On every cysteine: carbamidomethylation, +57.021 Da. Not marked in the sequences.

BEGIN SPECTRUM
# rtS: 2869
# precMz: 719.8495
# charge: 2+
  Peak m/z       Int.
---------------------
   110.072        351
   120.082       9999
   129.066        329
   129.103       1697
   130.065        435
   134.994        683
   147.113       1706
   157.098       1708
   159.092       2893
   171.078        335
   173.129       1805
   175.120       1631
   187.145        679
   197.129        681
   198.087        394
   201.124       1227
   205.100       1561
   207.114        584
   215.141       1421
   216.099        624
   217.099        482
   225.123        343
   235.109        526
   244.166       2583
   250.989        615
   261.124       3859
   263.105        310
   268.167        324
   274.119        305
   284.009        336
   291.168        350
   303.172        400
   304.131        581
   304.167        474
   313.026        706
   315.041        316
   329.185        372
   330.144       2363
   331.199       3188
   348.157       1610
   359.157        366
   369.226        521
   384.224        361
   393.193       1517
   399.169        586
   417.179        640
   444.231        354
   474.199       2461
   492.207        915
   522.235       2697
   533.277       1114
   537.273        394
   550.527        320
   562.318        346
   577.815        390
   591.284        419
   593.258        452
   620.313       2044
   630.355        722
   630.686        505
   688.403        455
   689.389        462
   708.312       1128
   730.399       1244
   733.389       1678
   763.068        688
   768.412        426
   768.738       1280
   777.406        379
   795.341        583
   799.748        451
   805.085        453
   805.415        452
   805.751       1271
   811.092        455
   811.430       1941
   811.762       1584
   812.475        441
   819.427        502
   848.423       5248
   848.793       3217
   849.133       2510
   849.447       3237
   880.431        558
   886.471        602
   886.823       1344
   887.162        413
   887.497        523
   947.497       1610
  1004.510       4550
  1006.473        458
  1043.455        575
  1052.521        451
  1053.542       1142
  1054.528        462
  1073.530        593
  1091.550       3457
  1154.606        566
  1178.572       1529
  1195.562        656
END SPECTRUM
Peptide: [Acetyl]-AFSSGVDLSMASPK
Est. probability: 0.99
Modifications: acetylation on the N-terminus
Formula: C62H99N15O22S
Calculated monoisotopic mass: 1437.6810 Da
Precursor mass error: +2.4 ppm
Explained intensity: 52%
Backbone bonds with an ion: 11 of 13
Protein: E3 ubiquitin-protein ligase RNF135 (RNF135, Q8IUD6)
Residues: 173-186
Taxon: Homo sapiens
Observed mass: 1437.684 Da
Marked peaks:
m/z 120.082: imm(F)
m/z 129.103: y1-18
m/z 147.113: y1
m/z 157.098: int. GV
m/z 173.129: int. LS-28
m/z 201.124: int. LS
m/z 207.114: int. FS-28
m/z 217.099: int. FS-18
m/z 235.109: int. FS
m/z 244.166: y2
m/z 261.124: b2
m/z 330.144: b3-18
m/z 331.199: y3
m/z 348.157: b3
m/z 359.157: int. SGVD
m/z 384.224: y4-18
m/z 417.179: b4-18
m/z 474.199: b5-18
m/z 492.207: b5
m/z 533.277: y5
m/z 537.273: y11-18^2+
m/z 591.284: b6
m/z 620.313: y6
m/z 733.389: y7
m/z 848.423: y8
m/z 947.497: y9
m/z 1004.510: y10
m/z 1073.530: y11-18
m/z 1091.550: y11
m/z 1178.572: y12

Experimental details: Sampled organism(s): Homo sapiens. Digestion: trypsin. The spectra were recorded with HCD fragmentation.